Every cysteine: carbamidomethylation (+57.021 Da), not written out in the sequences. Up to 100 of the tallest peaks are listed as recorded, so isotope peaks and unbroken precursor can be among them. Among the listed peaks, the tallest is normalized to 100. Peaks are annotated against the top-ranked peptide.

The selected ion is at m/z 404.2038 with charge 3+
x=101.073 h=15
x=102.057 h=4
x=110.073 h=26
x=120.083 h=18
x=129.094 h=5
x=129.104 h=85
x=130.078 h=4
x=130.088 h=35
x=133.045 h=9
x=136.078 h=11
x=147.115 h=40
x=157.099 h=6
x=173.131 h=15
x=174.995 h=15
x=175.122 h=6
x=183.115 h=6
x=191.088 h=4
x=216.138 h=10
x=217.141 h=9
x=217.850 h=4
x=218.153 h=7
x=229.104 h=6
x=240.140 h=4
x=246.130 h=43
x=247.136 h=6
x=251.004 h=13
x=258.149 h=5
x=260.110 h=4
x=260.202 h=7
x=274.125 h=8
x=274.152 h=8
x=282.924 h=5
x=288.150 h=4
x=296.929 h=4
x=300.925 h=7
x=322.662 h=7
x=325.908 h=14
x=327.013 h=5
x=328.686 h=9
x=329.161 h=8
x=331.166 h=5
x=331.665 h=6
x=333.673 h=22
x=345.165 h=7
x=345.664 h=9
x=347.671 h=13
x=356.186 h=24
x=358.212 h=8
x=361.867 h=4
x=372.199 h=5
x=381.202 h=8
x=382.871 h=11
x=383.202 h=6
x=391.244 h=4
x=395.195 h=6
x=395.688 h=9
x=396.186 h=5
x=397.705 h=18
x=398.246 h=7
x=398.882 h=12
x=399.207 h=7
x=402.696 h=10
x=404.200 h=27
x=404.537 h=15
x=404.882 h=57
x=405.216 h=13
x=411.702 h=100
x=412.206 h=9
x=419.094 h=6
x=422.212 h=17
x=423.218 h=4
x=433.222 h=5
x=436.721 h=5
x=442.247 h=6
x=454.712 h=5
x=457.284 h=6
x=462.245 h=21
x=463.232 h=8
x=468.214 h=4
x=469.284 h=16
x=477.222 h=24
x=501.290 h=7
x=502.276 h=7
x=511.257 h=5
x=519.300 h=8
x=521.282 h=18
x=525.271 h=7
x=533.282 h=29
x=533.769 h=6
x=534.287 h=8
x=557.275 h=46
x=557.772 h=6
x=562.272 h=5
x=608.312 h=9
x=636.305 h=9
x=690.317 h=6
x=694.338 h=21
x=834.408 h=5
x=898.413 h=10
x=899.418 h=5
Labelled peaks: 147.115 is y1 +K, 422.212 is y3 +M(+15.99)Q, 521.282 is y4 +V, 636.305 is y5 +D, 898.413 is y7 +DF, 557.275 is y9²⁺ +SK, 157.099 is b3²⁺ +PSK, 288.150 is b5²⁺ +DF, 690.317 is b6 +D, 345.664 is b6²⁺, 395.195 is b7²⁺ +V, 129.104 is y1-H2O, 130.088 is y1-NH3, 258.149 is y2-NH3, 358.212 is y3-CH4SO, 457.284 is y4-CH4SO, 834.408 is y7-CH4SO, 525.271 is y9-CH4SO²⁺, 382.871 is p-CH4SO³⁺, 404.200 is p³⁺, 331.166 is internal SKD, 101.073 is immonium Q, 120.083 is immonium F, 383.202 is p-CH4SO³⁺+i, 404.537 is p³⁺+i, 423.218 is y3+i, 557.772 is y9²⁺+i, 899.418 is y7+i
Call: PSKDFDVM(+15.99)QK - 99%
Mods: oxidation on M8 | Theoretical neutral mass: 1209.5700 Da | Precursor mass error: +16.2 ppm | Share of listed intensity explained: 34% | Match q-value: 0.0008 | Neutral mass: 1209.590 Da | Specificity: one end was not made by the enzyme | Residues whose order the peaks leave open: S2-K3, D4-F5, M8-Q9

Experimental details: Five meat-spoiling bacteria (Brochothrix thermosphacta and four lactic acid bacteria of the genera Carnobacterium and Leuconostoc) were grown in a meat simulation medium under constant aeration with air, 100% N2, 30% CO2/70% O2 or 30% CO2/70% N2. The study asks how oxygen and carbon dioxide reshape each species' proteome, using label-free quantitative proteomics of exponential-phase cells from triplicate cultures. Sample details: material: bacterial cells; medium: meat simulation medium; time: exponential growth phase. The proteins had been digested by trypsin. Tandem mass spectra were obtained on Q Exactive HF-X by means of HCD fragmentation.